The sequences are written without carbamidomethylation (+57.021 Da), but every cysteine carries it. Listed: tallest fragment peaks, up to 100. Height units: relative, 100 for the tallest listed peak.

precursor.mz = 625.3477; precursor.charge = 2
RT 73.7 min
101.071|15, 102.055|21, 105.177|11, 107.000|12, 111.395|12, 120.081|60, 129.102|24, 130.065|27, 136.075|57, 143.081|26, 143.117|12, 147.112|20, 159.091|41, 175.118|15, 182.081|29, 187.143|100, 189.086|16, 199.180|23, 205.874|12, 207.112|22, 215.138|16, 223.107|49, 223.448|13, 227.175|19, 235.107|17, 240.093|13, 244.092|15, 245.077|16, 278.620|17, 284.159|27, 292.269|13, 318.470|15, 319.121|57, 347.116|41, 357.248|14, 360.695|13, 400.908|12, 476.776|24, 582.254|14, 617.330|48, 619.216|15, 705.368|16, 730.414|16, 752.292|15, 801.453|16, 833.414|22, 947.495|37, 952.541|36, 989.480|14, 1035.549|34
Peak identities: 102.055 imm. E, 120.081 imm. F, 129.102 y1-H2O+, 147.112 y1+, 187.143 a2+, 215.138 b2+, 284.159 b3-H2O+, 617.330 y5+, 730.414 b7+, 801.453 y7+, 1035.549 y9+
First choice: TLSFALPLMEK
Chance of being right: 99%
Monoisotopic mass: 1248.6788 Da
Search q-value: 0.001
Stretches of unproven order: T1-L2, S3-F4, A5-L6, L8-E10

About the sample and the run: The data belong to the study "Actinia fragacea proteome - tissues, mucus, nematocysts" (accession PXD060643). organism=Actinia fragacea. Experimental condition: material: nematocysts; extract: SDT buffer protein extract, trypsin digest. Proteolytic enzyme: trypsin. The instrument in this experiment was Q Exactive HF.